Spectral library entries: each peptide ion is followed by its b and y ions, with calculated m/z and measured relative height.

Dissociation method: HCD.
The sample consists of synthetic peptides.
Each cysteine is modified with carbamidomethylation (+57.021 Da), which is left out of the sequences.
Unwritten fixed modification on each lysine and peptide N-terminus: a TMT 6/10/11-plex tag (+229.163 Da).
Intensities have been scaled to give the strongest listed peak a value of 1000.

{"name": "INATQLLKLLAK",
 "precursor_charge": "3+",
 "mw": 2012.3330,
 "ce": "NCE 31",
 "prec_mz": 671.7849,
 "msms": [[343.254, 440, "b1"], [376.276, 390, "y1"], [447.313, 600, "y2"], [457.297, 110, "b2"], [515.873, 250, "y5++"], [528.334, 80, "b3"], [560.397, 450, "y3"], [572.415, 240, "y6++"], [628.957, 160, "y7++"], [629.382, 60, "b4"], [670.937, 1000, "b8++"], [673.481, 400, "y4"], [692.986, 120, "y8++"], [727.479, 810, "b9++"], [743.510, 200, "y9++"], [757.441, 110, "b5"], [779.029, 110, "y10++"], [784.021, 520, "b10++"], [819.540, 210, "b11++"], [836.050, 430, "y11++"], [870.525, 100, "b6"], [983.609, 70, "b7"], [1030.739, 60, "y5"]]}

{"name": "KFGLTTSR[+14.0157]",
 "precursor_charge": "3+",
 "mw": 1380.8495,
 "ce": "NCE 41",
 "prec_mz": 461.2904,
 "msms": [[189.135, 1000, "y1"], [276.167, 130, "y2"], [294.218, 240, "b1++"], [367.752, 110, "b2++"], [377.214, 120, "y3"], [396.263, 480, "b3++"], [452.805, 390, "b4++"], [478.262, 220, "y4"], [503.328, 290, "b5++"], [553.852, 90, "b6++"], [587.428, 40, "b1"], [591.346, 190, "y5"], [597.368, 80, "b7++"], [648.367, 310, "y6"], [791.518, 70, "b3"], [795.436, 410, "y7"], [904.602, 30, "b4"]]}

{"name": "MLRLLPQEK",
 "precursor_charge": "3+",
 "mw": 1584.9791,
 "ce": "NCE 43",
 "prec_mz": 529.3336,
 "msms": [[253.163, 165, "y2++"], [315.702, 670, "b3++"], [317.192, 21, "y3++"], [361.211, 371, "b1"], [365.718, 340, "y4++"], [372.244, 144, "b4++"], [376.276, 567, "y1"], [422.260, 21, "y5++"], [428.786, 144, "b5++"], [474.295, 237, "b2"], [477.312, 72, "b6++"], [505.318, 536, "y2"], [541.341, 113, "b7++"], [556.853, 21, "y7++"], [605.863, 93, "b8++"], [630.396, 82, "b3"], [633.377, 320, "y3"], [730.430, 1000, "y4"], [743.480, 62, "b4"], [843.514, 93, "y5"], [856.564, 72, "b5"], [956.598, 41, "y6"], [1081.675, 21, "b7"], [1210.718, 21, "b8"]]}

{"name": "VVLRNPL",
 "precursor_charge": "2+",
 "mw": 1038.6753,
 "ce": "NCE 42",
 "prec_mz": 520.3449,
 "msms": [[132.102, 40, "y1"], [229.155, 980, "y2"], [329.239, 620, "b1"], [343.198, 90, "y3"], [349.250, 1000, "b4++"], [406.271, 360, "b5++"], [428.307, 850, "b2"], [454.798, 60, "b6++"], [499.299, 100, "y4"], [541.391, 540, "b3"], [612.383, 130, "y5"], [697.492, 90, "b4"], [711.451, 290, "y6"], [811.535, 70, "b5"]]}

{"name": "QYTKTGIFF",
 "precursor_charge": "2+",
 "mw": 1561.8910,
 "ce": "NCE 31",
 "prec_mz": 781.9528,
 "msms": [[166.086, 20, "y1"], [313.155, 70, "y2"], [358.229, 260, "b1"], [490.302, 140, "b4++"], [521.292, 120, "b2"], [540.826, 120, "b5++"], [569.337, 460, "b6++"], [622.340, 70, "b3"], [625.879, 1000, "b7++"], [699.413, 800, "b8++"], [941.566, 80, "y6"], [979.598, 40, "b4"], [1042.613, 140, "y7"], [1137.667, 30, "b6"], [1205.677, 270, "y8"], [1250.751, 30, "b7"]]}

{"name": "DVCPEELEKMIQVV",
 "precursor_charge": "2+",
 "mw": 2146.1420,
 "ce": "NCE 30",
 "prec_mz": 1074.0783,
 "msms": [[118.086, 20, "y1"], [345.197, 410, "b1"], [444.266, 330, "b2"], [604.296, 470, "b3"], [779.913, 320, "b9++"], [830.392, 90, "b5"], [845.433, 490, "b10++"], [901.975, 580, "b11++"], [946.596, 100, "y6"], [959.434, 130, "b6"], [966.005, 1000, "b12++"], [1015.539, 650, "b13++"], [1072.518, 60, "b7"], [1188.722, 60, "y8"], [1201.561, 110, "b8"], [1317.765, 30, "y9"], [1543.860, 130, "y11"], [1703.891, 20, "y12"], [1802.943, 20, "b11"]]}

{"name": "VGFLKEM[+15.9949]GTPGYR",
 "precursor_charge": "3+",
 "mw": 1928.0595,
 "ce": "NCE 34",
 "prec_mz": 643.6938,
 "msms": [[175.119, 1000, "y1"], [297.156, 21, "y5++"], [329.239, 604, "b1"], [338.182, 42, "y2"], [386.260, 146, "b2"], [492.257, 521, "y4"], [502.339, 417, "b5++"], [533.328, 188, "b3"], [566.860, 750, "b6++"], [640.378, 115, "b7++"], [642.334, 42, "y9++"], [646.413, 146, "b4"], [650.326, 271, "y6"], [668.889, 94, "b8++"], [698.876, 52, "y10++"], [719.412, 385, "b9++"], [772.411, 42, "y11++"], [796.450, 156, "b11++"], [797.361, 31, "y7"], [800.921, 250, "y12++"], [877.981, 135, "b12++"], [926.404, 31, "y8"]]}

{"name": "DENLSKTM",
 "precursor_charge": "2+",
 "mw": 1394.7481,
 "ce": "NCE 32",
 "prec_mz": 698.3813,
 "msms": [[345.197, 760, "b1"], [474.240, 560, "b2"], [573.332, 1000, "b6++"], [588.283, 700, "b3"], [608.364, 380, "y3"], [623.856, 760, "b7++"], [695.396, 950, "y4"], [701.367, 800, "b4"], [788.399, 440, "b5"], [808.480, 430, "y5"], [922.523, 640, "y6"], [1051.566, 810, "y7"]]}

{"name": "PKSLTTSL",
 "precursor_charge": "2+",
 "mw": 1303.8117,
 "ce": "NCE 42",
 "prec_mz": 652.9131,
 "msms": [[132.102, 140, "y1"], [219.134, 300, "y2"], [320.182, 30, "y3"], [442.802, 830, "b4++"], [493.326, 1000, "b5++"], [543.850, 520, "b6++"], [587.366, 250, "b7++"], [684.481, 100, "b2"], [771.513, 130, "b3"], [884.597, 110, "b4"], [978.603, 20, "y7"], [985.645, 80, "b5"]]}